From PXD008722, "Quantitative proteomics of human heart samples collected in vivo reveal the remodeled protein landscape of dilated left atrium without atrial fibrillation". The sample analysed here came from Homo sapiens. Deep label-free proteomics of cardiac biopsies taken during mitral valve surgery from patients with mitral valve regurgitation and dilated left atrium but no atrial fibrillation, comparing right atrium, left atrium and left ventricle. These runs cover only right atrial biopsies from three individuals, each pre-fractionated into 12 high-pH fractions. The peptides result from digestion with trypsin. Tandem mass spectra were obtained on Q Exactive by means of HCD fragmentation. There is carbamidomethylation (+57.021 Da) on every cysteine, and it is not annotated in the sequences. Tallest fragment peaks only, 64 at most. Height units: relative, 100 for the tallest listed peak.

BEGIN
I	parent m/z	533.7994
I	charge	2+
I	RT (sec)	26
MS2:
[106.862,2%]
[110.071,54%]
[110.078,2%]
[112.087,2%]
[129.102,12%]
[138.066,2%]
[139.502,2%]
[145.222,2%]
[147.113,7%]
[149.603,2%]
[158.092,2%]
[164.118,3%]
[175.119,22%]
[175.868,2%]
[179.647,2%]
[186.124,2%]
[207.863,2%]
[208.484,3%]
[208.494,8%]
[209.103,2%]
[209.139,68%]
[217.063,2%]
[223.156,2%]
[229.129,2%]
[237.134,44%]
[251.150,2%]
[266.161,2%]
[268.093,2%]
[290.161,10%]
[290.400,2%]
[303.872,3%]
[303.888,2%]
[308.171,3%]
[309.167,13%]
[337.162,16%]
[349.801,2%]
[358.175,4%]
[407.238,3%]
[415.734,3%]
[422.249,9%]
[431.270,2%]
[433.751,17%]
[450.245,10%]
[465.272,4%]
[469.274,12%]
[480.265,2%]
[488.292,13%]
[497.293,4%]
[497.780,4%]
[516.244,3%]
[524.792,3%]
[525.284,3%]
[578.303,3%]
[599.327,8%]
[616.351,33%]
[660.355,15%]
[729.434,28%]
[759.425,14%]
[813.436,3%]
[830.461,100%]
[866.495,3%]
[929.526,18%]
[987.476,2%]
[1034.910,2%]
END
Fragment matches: y1 +R at 175.119; y4 +HKG at 497.293; y5 +Y at 660.355; y6 +V at 759.425; y7 +A at 830.461; y7++ at 415.734; y8 +V at 929.526; y8++ at 465.272; b2 +HV at 237.134; b3 +A at 308.171; b4 +V at 407.238; y1-NH3 at 158.092; y4-NH3 at 480.265; y7-NH3 at 813.436; b3-H2O at 290.161; a2 at 209.139; precursor-H2O++ at 524.792; precursor-NH3++ at 525.284; internal-KG at 186.124; internal-HK at 266.161; imm H at 110.071; imm R-NH3 at 112.087
Best candidate: HVAVYHKGR
P(correct): 99%
Modifications: none
Monoisotopic mass: 1065.5832 Da
Error: +1.0 ppm
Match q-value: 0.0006
Species: Homo sapiens
Residues the ladder does not order: H6-G8
Probable second peptide in the scan: AGAHLQGGAKR, 2+, precursor 533.30. Ions: b4 at 337.162; y4 at 431.270; b5 at 450.245; y5 at 488.292; b6 at 578.303; y6 at 616.351; y7 at 729.434; y8 at 866.495